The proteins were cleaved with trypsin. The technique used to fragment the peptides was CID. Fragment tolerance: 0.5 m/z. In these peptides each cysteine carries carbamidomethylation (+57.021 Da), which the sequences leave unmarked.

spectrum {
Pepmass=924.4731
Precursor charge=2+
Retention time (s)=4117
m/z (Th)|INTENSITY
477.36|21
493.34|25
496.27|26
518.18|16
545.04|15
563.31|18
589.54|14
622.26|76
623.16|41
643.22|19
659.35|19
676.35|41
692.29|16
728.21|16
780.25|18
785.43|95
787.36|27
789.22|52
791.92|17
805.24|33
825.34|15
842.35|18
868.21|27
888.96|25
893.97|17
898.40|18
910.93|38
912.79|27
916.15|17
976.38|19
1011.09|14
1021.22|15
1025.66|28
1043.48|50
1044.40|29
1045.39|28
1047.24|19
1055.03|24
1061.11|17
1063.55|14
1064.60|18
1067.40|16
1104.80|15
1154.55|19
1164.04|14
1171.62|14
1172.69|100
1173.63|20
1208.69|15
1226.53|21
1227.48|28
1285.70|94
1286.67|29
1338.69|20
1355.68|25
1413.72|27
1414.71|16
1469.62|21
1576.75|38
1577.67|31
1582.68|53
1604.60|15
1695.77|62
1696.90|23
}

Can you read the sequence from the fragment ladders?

The uncharged mass of the precursor at m/z 924.4731 (2+) is 1846.932 Da.

y-ion series, C-terminus onward, starting at 19.018 (water plus a proton):
y? 493.34: +474.32 = a gap, left open
y? 622.26: +128.92 = E
y? 785.43: +163.17 = Y
y? 1043.48: +258.05 = possibly E + E
y? 1172.69: +129.21 = E
y? 1285.70: +113.01 = L/I
y? 1413.72: +128.02 = K/Q
y? 1576.75: +163.03 = Y
MH+ - last y ion: 271.19 = possibly D + R (order not shown)

Reading from the N-terminal end, the b series starts at a proton (1.007):
b? 563.31: +562.30 = a gap, left open
b? 676.35: +113.04 = L/I
b? 805.24: +128.89 = E
b? 1063.55: +258.31 = possibly E + E
b? 1226.53: +162.98 = Y
b? 1355.68: +129.15 = E
b? 1469.62: +113.94 = N
b? 1582.68: +113.06 = L/I
b? 1695.77: +113.09 = L/I
Delta mass, final b ion to full peptide (MH+ minus water): 134.16 = a gap, left open

What the steps support is <271.19>Y(K/Q)LE<258.31>YENLL<134.16>; they leave the rest open. Read L as L or I.

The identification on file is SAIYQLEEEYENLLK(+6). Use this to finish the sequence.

271.19 = SAI (calculated 271.153)
258.31 = EE (calculated 258.085)
134.16 = K(+6) (calculated 134.115)
Calculated mass 1846.930 Da; observed 1846.932 Da.

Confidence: near certain
Matched peaks:
y4+: 493.34
b5+: 563.31
y5+: 622.26
y10++: 643.22
b6-NH3+: 659.35
b6+: 676.35
y6+: 785.43
b7-H2O+: 787.36
y12++: 789.22
b7+: 805.24
y8+: 1043.48
y8+ M+1: 1044.40
b9+: 1063.55
y9-H2O+: 1154.55
y9+: 1172.69
y9+ M+1: 1173.63
b10+: 1226.53
y10+: 1285.70
y10+ M+1: 1286.67
b11+: 1355.68
y11+: 1413.72
y11+ M+1: 1414.71
b12+: 1469.62
y12+: 1576.75
y12+ M+1: 1577.67
b13+: 1582.68
b14+: 1695.77
b14+ M+1: 1696.90